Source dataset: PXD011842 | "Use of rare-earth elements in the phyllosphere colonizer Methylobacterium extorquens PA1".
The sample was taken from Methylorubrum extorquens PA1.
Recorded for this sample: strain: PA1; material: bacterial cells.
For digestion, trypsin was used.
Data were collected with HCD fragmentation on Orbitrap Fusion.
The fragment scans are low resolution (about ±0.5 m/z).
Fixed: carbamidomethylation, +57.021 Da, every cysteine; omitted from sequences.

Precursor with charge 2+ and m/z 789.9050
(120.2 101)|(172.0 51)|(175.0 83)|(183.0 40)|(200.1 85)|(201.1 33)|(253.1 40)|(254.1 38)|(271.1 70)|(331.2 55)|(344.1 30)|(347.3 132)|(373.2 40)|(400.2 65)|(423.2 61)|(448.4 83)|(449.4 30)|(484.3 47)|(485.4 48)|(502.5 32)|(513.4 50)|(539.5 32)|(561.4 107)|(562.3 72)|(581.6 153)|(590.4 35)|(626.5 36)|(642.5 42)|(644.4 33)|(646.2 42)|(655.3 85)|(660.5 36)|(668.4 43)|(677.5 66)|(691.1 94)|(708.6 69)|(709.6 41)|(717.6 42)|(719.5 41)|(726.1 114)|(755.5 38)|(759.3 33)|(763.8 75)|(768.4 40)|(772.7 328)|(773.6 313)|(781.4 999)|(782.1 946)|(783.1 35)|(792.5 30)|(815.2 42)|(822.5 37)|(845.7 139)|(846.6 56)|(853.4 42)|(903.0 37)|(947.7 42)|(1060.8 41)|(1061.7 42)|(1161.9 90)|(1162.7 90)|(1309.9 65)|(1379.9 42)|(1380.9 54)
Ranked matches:
  QAAFTNTHFLTATR | 99%
Theoretical neutral mass: 1577.7950 Da
Precursor mass error: +0.3 ppm
Share of listed intensity explained: 43%
Cleavages seen: 11 of 13
Residues whose order the peaks leave open: N6-T7, A12-T13
What each peak is:
imm F 120.2
y1 175.0
b2 200.1
y3 347.3
b4-H2O 400.2
y4 448.4
y4 iso1 449.4
b5-NH3 502.5
y5 561.4
y10²⁺ 581.6
y11²⁺ 655.3
y6 708.6
y6 iso1 709.6
y13²⁺ 726.1
precursor-H2O²⁺ 781.4
y7 845.7
y7 iso1 846.6
b8-H2O 853.4
y9 1060.8
y10 1161.9
y12 1379.9